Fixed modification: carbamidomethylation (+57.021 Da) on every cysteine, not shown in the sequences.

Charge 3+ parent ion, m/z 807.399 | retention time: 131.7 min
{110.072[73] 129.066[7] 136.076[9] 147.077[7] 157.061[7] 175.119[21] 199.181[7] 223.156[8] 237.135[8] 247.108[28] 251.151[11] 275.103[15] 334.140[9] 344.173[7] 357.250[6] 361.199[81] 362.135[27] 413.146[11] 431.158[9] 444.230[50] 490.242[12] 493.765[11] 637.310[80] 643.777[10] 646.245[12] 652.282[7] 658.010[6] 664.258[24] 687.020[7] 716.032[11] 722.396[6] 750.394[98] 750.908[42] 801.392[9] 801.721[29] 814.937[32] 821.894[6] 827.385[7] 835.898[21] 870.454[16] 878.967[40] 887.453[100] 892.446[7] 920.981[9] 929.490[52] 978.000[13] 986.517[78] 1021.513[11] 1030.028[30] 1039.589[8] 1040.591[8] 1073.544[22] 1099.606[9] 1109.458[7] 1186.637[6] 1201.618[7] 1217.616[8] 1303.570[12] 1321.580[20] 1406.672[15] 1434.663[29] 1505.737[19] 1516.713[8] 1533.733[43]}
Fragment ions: 175.119 y1; 361.199 y2; 490.242 y3; 637.310 y4; 750.394 y5; 887.453 y6; 444.230 y6²⁺; 986.517 y7; 493.765 y7²⁺; 1099.606 y8; 1186.637 y9; 722.396 y11²⁺; 750.908 y12²⁺; 814.937 y13²⁺; 878.967 y14²⁺; 929.490 y15²⁺; 1030.028 y17²⁺; 687.020 y17³⁺; 1073.544 y18²⁺; 716.032 y18³⁺; 275.103 b2; 362.135 b3; 664.258 b6; 1321.580 b12; 1434.663 b13; 1533.733 b14; 835.898 b15²⁺; 892.446 b16²⁺; 344.173 y2-NH3; 870.454 y14-NH3²⁺; 920.981 y15-NH3²⁺; 978.000 y16-NH3²⁺; 1021.513 y17-NH3²⁺; 431.158 b4-H2O; 646.245 b6-H2O; 1303.570 b12-H2O; 652.282 b12-H2O²⁺; 1516.713 b14-NH3; 827.385 b15-NH3²⁺; 247.108 a2; 334.140 a3; 1406.672 a13; 1505.737 a14; 801.392 p-H2O³⁺; 801.721 p-NH3³⁺; 223.156 internal HL-CO; 237.135 internal VH; 251.151 internal HL; 110.072 imm. H; 136.076 imm. Y
Peptide: (-17.03)-QYSSNTQQGRTSIVHLFEWR (confidence 99%)
Share of listed intensity explained: 93%
Observed mass: 2419.175 Da
Order taken from the database: Q1-Y2, S4-N5, R10-T11

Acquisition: The sample was prepared from Homo sapiens. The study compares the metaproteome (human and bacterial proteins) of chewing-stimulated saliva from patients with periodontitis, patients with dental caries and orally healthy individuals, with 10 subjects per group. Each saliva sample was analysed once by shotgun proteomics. Sample details: material: stimulated saliva; extract: LysC and trypsin digest; method: nano-LC C18 reversed phase, Q Exactive HF, top12 DDA HCD. Spectra were acquired by HCD fragmentation.